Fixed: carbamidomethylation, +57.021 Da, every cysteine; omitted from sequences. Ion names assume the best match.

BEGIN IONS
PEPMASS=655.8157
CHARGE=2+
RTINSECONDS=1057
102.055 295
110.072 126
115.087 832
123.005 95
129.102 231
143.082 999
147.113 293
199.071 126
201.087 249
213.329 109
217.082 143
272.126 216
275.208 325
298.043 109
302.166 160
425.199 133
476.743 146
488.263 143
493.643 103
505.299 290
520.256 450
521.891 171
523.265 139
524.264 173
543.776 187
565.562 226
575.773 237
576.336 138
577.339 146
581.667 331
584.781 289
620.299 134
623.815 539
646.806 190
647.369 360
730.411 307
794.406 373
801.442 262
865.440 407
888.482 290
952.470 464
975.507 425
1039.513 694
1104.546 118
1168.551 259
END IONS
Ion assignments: [(102.055, "imm(E)"), (115.087, "a2"), (129.102, "y1-18"), (143.082, "b2"), (147.113, "y1"), (199.071, "int ES-18"), (201.087, "int AE"), (217.082, "int ES"), (272.126, "b3"), (275.208, "y2"), (476.743, "y9^2"), (505.299, "y4"), (520.256, "y10^2"), (575.773, "y11-18^2"), (576.336, "y5"), (584.781, "y11^2"), (620.299, "y12^2"), (623.815, "parent-64^2"), (646.806, "parent-18^2"), (647.369, "y6"), (730.411, "y7-64"), (794.406, "y7"), (801.442, "y8-64"), (865.440, "y8"), (888.482, "y9-64"), (952.470, "y9"), (975.507, "y10-64"), (1039.513, "y10"), (1168.551, "y11")]
ID: AAESSAM[Oxidation]AATEKK
Estimated probability: 99%
Chemical formula: C52H91N15O22S; Calculated monoisotopic mass: 1309.6184 Da; Precursor mass error: -1.2 ppm; Intensity explained: 80%; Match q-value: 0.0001; Protein match: NADH dehydrogenase [ubiquinone] 1 alpha subcomplex subunit 7 (Ndufa7, Q9Z1P6); Location: 81-93; Taxon: Mus musculus; Observed mass: 1309.617 Da; Order not fixed by the main ion series: T10-E11

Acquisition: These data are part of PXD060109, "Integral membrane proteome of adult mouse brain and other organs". Source organism: Mus musculus. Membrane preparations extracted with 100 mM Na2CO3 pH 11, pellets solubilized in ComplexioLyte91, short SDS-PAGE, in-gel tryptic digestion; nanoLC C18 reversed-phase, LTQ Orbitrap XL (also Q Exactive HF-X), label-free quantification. Conditions of this sample: genotype: wild type; material: kidney; extract: integral membrane fraction (carbonate-extracted); time: adult. The peptides come from proteins digested with trypsin.